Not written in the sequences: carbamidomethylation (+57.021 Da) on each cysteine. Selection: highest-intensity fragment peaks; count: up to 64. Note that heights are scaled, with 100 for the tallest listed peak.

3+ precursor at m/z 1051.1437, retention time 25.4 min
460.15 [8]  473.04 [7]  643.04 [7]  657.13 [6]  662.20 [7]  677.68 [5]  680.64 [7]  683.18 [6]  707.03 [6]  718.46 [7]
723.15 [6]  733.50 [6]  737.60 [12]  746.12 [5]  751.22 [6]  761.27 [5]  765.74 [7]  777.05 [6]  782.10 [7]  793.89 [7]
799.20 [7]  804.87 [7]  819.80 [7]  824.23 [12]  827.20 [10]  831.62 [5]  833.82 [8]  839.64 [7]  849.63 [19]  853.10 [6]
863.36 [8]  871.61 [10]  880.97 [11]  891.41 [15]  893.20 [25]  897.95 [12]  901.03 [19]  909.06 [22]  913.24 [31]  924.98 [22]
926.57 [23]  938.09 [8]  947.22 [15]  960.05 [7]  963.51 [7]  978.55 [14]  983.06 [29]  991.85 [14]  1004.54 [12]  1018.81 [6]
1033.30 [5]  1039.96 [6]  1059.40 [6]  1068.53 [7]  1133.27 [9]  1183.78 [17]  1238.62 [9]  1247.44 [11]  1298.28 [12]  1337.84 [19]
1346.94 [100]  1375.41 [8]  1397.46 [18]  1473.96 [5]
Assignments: 460.15 b4 or y3; 737.60 y13^2; 901.03 y16-H2O^2; 926.57 y8-H2O; 1068.53 y19^2; 1133.27 y20^2; 1183.78 y21^2; 1238.62 y22-H2O^2; 1247.44 y22^2; 1298.28 y23^2; 1337.84 b25-H2O^2 or y24-H2O^2; 1346.94 y24^2 or b25^2; 1397.46 y25^2
Shortlist:
- (ac)-STQTPTQTEESTETDAETEVPSKGDERR (high, 90%)
Precursor error: +0.6 ppm
Share of listed intensity explained: 35%
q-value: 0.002
Precursor neutral mass: 3150.409 Da
Residues whose order the peaks leave open: S1-Q3, T4-P5, E10-D15, A16-R28

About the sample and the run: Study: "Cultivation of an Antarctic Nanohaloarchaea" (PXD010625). Experimental condition: run type: fraction series; organism: Candidatus Nanohaloarchaeum antarcticus with Halorubrum lacusprofundi (enrichment co-culture); material: cells (whole cell protein extract); extract: SDS-PAGE gel slice, in-gel trypsin digest; fraction: gel slice above 315 kDa. Peptides were generated by digestion with trypsin. MS/MS acquired on Orbitrap Fusion Lumos. Fragment masses are of low resolution, good to about 0.5 m/z.